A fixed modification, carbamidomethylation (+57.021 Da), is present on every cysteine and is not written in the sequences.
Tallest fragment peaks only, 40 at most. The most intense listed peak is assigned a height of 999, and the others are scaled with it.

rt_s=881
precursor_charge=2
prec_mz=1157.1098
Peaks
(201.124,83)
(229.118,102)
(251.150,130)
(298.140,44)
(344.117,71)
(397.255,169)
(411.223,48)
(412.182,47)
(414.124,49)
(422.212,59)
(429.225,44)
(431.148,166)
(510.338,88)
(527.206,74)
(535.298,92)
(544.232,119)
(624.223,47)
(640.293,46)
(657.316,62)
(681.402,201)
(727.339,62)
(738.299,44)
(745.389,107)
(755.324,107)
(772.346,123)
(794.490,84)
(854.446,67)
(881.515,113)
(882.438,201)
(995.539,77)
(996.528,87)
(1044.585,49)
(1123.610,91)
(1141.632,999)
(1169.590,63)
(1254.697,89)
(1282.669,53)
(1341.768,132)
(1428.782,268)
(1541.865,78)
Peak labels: {"397.255": "y3 +HLK", "510.338": "y4 +L", "681.402": "y6 +GN", "794.490": "y7 +L", "881.515": "y8 +S", "1044.585": "y9 +Y", "1141.632": "y10 +P", "1428.782": "y13 +SSL", "1541.865": "y14 +I", "229.118": "b2 +LD", "657.316": "b6", "772.346": "b7 +D", "411.223": "b4-H2O", "640.293": "b6-NH3", "755.324": "b7-NH3", "201.124": "a2", "251.150": "int LH", "344.117": "int NND", "422.212": "int GNLH", "431.148": "int SNND"}
Candidates:
1. LDLSNNDISSLPYSLGNLHLK: 99%
PTMs: none; Molecular formula: C102H165N27O34; Theoretical neutral mass: 2312.2012 Da; Matched intensity: 66%; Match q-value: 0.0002; Order taken from the database: L1-D2, L3-N6, S9-L11, G16-N17, H19-K21

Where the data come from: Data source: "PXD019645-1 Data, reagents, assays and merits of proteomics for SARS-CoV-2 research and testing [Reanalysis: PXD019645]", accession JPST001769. Digestion protease: trypsin. Which instrument? Orbitrap Fusion Lumos.